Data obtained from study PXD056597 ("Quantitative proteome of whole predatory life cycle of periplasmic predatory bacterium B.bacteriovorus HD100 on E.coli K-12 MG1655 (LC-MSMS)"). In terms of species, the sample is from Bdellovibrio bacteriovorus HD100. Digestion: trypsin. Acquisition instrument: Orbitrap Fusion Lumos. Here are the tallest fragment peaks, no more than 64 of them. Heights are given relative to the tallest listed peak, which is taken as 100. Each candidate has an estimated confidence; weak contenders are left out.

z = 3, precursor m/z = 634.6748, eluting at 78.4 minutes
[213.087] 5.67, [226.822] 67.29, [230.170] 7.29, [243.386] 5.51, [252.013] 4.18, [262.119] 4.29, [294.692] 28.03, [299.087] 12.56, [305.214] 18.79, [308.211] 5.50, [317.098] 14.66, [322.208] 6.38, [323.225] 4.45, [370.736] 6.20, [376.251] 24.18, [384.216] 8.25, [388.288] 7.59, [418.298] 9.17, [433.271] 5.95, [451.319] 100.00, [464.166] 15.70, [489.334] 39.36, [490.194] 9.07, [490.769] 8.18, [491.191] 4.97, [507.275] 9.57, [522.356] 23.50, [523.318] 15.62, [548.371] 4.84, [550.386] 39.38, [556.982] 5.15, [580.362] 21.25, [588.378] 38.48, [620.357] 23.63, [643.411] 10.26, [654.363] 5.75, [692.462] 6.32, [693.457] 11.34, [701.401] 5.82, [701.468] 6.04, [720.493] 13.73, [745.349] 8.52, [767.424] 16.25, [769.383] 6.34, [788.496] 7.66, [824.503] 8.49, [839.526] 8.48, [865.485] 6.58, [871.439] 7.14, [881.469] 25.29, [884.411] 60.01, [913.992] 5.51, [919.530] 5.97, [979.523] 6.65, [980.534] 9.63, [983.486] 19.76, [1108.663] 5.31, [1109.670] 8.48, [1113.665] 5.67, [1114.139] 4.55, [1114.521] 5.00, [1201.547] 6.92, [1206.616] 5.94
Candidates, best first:
1. (tmtpro)-AFMDDVMSLHK(tmtpro), 0.99
PTMs: a TMTpro tag on the N-terminus and a TMTpro tag on K11
Chemical formula: C72[13C]14H138N16[15N]4O23S2
Monoisotopic mass: 1901.0036 Da
Backbone bonds with an ion: 10 of 10
Precursor neutral mass: 1901.003 Da
Order taken from the database: none
Peaks accounted for:
[213.087] 5.67 unknown, [226.822] 67.29 unknown, [230.170] 7.29 unknown, [243.386] 5.51 unknown, [252.013] 4.18 unknown, [262.119] 4.29 unknown, [294.692] 28.03 y2++, [299.087] 12.56 unknown, [305.214] 18.79 cleaved tag, [308.211] 5.50 unknown, [317.098] 14.66 unknown, [322.208] 6.38 unknown, [323.225] 4.45 unknown, [370.736] 6.20 unknown, [376.251] 24.18 b1+, [384.216] 8.25 unknown, [388.288] 7.59 unknown, [418.298] 9.17 unknown, [433.271] 5.95 unknown, [451.319] 100.00 y1+, [464.166] 15.70 unknown, [489.334] 39.36 unknown, [490.194] 9.07 unknown, [490.769] 8.18 unknown, [491.191] 4.97 unknown, [507.275] 9.57 unknown, [522.356] 23.50 unknown, [523.318] 15.62 b2+, [548.371] 4.84 unknown, [550.386] 39.38 unknown, [556.982] 5.15 unknown, [580.362] 21.25 unknown, [588.378] 38.48 y2+, [620.357] 23.63 unknown, [643.411] 10.26 unknown, [654.363] 5.75 b3+, [692.462] 6.32 unknown, [693.457] 11.34 unknown, [701.401] 5.82 unknown, [701.468] 6.04 y3+, [720.493] 13.73 unknown, [745.349] 8.52 unknown, [767.424] 16.25 unknown, [769.383] 6.34 b4+, [788.496] 7.66 y4+, [824.503] 8.49 unknown, [839.526] 8.48 unknown, [865.485] 6.58 unknown, [871.439] 7.14 unknown, [881.469] 25.29 unknown, [884.411] 60.01 b5+, [913.992] 5.51 unknown, [919.530] 5.97 y5+, [979.523] 6.65 unknown, [980.534] 9.63 unknown, [983.486] 19.76 b6+, [1108.663] 5.31 unknown, [1109.670] 8.48 unknown, [1113.665] 5.67 unknown, [1114.139] 4.55 unknown, [1114.521] 5.00 b7+, [1201.547] 6.92 b8+, [1206.616] 5.94 unknown